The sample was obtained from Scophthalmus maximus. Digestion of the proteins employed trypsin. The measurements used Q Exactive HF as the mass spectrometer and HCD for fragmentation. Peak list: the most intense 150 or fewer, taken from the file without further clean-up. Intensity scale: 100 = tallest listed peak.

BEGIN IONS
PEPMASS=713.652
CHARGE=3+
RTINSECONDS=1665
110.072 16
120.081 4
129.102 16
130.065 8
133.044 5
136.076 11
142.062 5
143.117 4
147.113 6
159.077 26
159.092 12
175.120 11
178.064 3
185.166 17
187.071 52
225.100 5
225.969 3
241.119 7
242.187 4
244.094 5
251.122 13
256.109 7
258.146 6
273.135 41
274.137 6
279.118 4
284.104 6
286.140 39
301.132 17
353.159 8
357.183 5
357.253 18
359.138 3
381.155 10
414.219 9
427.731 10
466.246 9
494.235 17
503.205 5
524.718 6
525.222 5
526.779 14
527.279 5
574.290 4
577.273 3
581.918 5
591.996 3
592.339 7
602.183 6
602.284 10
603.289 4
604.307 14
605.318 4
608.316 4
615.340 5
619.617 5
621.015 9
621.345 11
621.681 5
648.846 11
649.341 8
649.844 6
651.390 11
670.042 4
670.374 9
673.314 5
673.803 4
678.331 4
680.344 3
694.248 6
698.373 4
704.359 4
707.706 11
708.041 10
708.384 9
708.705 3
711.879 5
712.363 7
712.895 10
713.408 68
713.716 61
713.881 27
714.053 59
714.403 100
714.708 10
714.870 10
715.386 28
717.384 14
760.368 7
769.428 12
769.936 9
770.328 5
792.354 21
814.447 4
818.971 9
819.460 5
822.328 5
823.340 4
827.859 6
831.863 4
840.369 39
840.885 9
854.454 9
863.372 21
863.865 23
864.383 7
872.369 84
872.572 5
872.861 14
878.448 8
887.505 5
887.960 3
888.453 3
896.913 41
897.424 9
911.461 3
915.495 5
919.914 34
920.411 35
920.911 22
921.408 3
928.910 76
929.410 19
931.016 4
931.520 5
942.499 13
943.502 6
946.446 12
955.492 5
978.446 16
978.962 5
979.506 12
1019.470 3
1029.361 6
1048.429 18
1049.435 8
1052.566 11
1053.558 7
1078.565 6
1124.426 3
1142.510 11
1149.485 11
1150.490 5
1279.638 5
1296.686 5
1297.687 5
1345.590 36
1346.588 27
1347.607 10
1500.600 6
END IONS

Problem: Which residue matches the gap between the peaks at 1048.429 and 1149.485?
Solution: The spacing of 101.056 matches threonine (T), whose residue mass is 101.048.

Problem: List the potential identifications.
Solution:
1) NWLADGHPVTPEC[Carbamidomethyl]C[Carbamidomethyl]TPER (prob. 99%)

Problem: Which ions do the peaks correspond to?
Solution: y1 at 175.120, y6 at 822.328, y8 at 1048.429, y8++ at 524.718, y9 at 1149.485, y11 at 1345.590, y11++ at 673.314, y13++ at 770.328, y14++ at 827.859, y15++ at 863.372, y16++ at 919.914, b2 at 301.132, b3 at 414.219, b2-NH3 at 284.104, a2 at 273.135, int ADG at 244.094, int C[Carbamidomethyl]TP at 359.138, int ADGH at 381.155, immonium H at 110.072, immonium C(cam) at 133.044, immonium W at 159.092, a2 isotope at 274.137, y8++ isotope at 525.222, y16++ isotope at 920.411, y16++ 2nd isotope at 920.911, y16++ 3rd isotope at 921.408, y8 isotope at 1049.435, y9 isotope at 1150.490, y11 isotope at 1346.588

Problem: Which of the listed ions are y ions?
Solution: y1, y6, y8, y9, y11, y13, y14, y15 and y16.

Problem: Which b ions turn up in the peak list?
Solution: b2 and b3.

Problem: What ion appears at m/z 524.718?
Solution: You are looking at y8++ at m/z 524.718, which corresponds to the last 8 residues (PECCTPER), charge 2+.

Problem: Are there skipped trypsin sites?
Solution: No site was missed.